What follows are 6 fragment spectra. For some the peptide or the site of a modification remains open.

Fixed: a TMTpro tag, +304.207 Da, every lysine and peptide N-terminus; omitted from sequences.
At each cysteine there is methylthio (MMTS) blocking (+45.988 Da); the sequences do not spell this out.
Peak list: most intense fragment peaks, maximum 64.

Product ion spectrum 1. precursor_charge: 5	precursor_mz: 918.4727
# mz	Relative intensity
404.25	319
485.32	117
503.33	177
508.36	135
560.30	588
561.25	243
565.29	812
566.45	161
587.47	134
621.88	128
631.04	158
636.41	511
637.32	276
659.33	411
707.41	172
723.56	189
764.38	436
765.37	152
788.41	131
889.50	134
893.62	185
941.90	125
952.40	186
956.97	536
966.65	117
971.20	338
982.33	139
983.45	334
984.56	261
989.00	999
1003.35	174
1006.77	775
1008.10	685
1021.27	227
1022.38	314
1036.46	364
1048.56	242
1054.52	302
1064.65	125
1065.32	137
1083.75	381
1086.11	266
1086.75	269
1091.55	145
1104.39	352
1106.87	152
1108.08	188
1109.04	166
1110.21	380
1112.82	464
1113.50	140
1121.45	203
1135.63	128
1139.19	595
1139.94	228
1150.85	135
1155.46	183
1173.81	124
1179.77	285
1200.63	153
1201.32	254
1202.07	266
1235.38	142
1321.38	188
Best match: NAHSATTWSGQYVGGAEARINTQWLLTSGTTEANAWK via the M+2 peak
Probability: 45%
Peak annotations: b8(2+) = 587.47, b9(2+) = 631.04, b10(2+) = 659.33, b11(2+) = 723.56, b20(3+) = 788.41, y5 = 893.62, y6 = 1022.38, b30(3+) or b8-H2O = 1155.46

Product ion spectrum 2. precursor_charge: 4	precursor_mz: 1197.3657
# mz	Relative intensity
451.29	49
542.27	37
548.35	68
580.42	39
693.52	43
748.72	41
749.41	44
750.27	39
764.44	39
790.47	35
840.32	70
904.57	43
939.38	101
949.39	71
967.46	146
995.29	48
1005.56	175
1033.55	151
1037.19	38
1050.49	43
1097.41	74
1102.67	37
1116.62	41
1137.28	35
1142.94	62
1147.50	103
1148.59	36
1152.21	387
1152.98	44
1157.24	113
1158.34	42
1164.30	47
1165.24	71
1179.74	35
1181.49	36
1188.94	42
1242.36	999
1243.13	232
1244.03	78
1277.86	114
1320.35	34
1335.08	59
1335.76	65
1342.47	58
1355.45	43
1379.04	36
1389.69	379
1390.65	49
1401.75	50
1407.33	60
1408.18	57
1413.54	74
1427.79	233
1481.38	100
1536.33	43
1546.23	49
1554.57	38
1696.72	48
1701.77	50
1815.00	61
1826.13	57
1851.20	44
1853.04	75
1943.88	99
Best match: GNSSVSITSDETTLEYQDAPSPEDLEETVFTASKPK via the M+1 peak
Probability: 90%
Peak annotations: y1 = 451.29, y2 = 548.35, b5 = 749.41, b7 = 949.39, b8-NH3 = 1033.55, y13(2+) = 1037.19, b8 = 1050.49, b18(2+) = 1116.62, b19(2+) = 1152.21, y17(2+) = 1242.36, y18(2+) = 1277.86, b14 = 1696.72

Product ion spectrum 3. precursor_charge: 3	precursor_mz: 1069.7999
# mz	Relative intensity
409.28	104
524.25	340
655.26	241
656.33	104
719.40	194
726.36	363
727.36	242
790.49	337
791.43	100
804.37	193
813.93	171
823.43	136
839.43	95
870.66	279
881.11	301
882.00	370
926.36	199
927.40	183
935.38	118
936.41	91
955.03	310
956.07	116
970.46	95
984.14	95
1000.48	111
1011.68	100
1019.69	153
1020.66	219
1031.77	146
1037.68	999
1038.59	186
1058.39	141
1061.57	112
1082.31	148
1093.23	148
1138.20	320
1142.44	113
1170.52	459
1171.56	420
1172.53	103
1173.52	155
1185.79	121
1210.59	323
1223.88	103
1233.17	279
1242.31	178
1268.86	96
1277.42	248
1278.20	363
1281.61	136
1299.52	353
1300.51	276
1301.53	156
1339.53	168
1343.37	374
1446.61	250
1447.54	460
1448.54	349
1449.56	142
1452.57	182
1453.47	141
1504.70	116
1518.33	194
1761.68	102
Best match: SEQSSM[Oxidation]SIEFGQES[Phospho]PEQSLAMDFSR
Probability: 85%
Lower-ranked matches: SEQSSM[Oxidation]SIEFGQESPEQS[Phospho]LAMDFSR (5%)
The fragments leave the site open.
Peak annotations (first sequence): y3 = 409.28, y4 = 524.25, y5 = 655.26, y5 iso1 = 656.33, b4-NH3 = 719.40, y6 = 726.36, b5 = 823.43, y7 = 839.43, b13(2+) or y15(2+) = 881.11, y8 = 926.36, y16(2+) = 955.03, b6 or y17-H3PO4(2+) = 970.46, y17(2+) = 1019.69, b8 = 1170.52, b8 iso1 = 1171.56, b20(2+) = 1277.42, b9-H2O = 1281.61, b9 = 1299.52, b9 iso1 = 1300.51, b10 = 1446.61, y12 = 1447.54, y12 iso1 = 1448.54, y15 = 1761.68

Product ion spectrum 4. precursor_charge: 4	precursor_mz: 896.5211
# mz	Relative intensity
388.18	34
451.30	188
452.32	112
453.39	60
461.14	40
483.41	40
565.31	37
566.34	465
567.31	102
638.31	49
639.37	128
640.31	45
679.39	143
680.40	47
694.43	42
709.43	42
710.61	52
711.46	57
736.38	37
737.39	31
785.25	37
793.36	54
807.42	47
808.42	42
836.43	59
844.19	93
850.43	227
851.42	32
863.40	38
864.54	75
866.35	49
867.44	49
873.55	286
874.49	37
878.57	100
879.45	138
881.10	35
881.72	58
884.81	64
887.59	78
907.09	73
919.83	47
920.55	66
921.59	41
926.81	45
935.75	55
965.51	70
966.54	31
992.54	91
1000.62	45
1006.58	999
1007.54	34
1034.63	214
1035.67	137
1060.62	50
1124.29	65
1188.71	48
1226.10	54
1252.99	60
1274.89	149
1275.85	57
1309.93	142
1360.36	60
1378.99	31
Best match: LLYILNPPETQVEKEQITGQIDK via the M+1 peak
Probability: 90%
Lower-ranked matches: LLYILN[Deamidated]PPETQVEKEQITGQIDK (10%)
The extra dalton could be deamidation or an isotope peak.
Peak annotations (first sequence): y1 = 451.30, y2 = 566.34, y2 iso1 = 567.31, y3 = 679.39, y3 iso1 = 680.40, b3 = 694.43, y17(3+) = 850.43, y5 = 864.54, b5 = 920.55, b5 iso1 = 921.59, y6 = 965.51, y6 iso1 = 966.54, a6 or b21(3+) = 1006.58, b6 = 1034.63, b6 iso1 = 1035.67, y7-H2O = 1060.62, b14(2+) = 1124.29, y16(2+) = 1226.10, y17(2+) = 1274.89

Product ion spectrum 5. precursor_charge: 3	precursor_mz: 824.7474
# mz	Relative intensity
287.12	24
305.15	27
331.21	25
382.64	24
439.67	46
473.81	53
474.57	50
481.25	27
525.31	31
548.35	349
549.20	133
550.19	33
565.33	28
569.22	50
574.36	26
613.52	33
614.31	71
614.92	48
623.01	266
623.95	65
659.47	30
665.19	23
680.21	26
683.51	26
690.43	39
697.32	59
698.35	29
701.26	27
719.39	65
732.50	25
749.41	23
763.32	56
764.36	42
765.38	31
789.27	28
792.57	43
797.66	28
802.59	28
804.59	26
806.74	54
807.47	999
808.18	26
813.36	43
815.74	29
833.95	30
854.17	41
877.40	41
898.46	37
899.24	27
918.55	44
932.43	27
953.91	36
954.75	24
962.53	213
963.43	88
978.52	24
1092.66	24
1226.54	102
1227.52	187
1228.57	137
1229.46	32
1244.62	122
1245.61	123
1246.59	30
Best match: CPGGVLSCIPDNNQQPK via the M+2 peak
Probability: 95%
Peak annotations: y2 = 548.35, y2 iso1 = 549.20, y8(2+) = 623.01, b4 = 665.19, y4 = 804.59, b6 = 877.40, y5 = 918.55, b9 = 1226.54, y8-NH3 = 1227.52, y8-NH3 iso1 = 1228.57, y8 = 1244.62

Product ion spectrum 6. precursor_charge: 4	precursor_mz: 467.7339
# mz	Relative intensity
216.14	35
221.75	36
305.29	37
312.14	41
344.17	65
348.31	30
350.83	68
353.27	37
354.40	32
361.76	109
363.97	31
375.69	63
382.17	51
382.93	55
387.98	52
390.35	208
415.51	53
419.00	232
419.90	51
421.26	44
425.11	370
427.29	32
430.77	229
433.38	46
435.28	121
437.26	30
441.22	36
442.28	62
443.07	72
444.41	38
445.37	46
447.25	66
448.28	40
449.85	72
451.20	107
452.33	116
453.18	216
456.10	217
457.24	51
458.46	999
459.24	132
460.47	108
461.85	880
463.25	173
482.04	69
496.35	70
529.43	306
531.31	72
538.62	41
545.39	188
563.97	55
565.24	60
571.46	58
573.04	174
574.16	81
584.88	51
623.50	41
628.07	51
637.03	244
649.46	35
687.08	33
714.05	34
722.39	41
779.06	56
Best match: HEEHDHGPEALHR
Probability: 99%
Peak annotations: y2 = 312.14, y6(2+) = 361.76, y7(2+) or y10(3+) = 390.35, y3 = 425.11, b1 = 442.28, b9(3+) or y8(2+) = 458.46, precursor-H2O(4+) = 463.25, y4 = 496.35, b6(2+) = 545.39, b2 = 571.46

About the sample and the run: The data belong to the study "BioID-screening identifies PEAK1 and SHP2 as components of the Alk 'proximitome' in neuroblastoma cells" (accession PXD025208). In terms of species, the sample is from Homo sapiens. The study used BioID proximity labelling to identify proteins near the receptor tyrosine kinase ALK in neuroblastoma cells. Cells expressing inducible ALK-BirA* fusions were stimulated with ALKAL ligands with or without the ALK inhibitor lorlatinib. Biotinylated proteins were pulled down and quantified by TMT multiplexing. The digestion used trypsin. Which instrument and fragmentation? Orbitrap Fusion Lumos and CID. Low-resolution MS/MS; allow 0.5 m/z on fragment masses.